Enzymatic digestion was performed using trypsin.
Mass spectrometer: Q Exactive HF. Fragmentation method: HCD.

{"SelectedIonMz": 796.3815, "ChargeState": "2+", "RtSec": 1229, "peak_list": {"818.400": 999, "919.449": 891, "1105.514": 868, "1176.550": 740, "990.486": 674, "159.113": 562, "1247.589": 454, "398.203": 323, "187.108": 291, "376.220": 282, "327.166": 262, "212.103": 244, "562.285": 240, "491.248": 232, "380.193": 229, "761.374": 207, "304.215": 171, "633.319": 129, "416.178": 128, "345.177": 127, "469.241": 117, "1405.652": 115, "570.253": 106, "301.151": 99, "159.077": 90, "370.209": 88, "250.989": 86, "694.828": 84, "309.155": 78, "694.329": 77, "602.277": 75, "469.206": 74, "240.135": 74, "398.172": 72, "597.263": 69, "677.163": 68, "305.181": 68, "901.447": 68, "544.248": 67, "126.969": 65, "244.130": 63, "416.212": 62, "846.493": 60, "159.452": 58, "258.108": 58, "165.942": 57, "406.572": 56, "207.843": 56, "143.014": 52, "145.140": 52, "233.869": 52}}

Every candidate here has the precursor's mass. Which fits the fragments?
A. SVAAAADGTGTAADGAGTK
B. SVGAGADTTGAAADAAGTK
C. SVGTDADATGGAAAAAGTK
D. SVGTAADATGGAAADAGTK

Which one? D, SVGTAADATGGAAADAGTK.

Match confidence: firm
Ion assignments:
305.181: y(3)
376.220: y(4)
491.248: y(5)
562.285: y(6)
633.319: y(7)
761.374: y(9)
818.400: y(10)
919.449: y(11)
990.486: y(12)
1105.514: y(13)
1176.550: y(14)
1247.589: y(15)
1405.652: y(17)
187.108: b(2)
244.130: b(3)
345.177: b(4)
416.212: b(5)
602.277: b(7)
901.447: y(11)-H2O
544.248: y(13)-H2O++
694.329: y(17)-H2O++
327.166: b(4)-H2O
398.203: b(5)-H2O
469.241: b(6)-H2O
159.113: a(2)
159.077: internal-GT
258.108: internal-AAD
301.151: internal-GTAA
694.828: y(17)-H2O++ iso1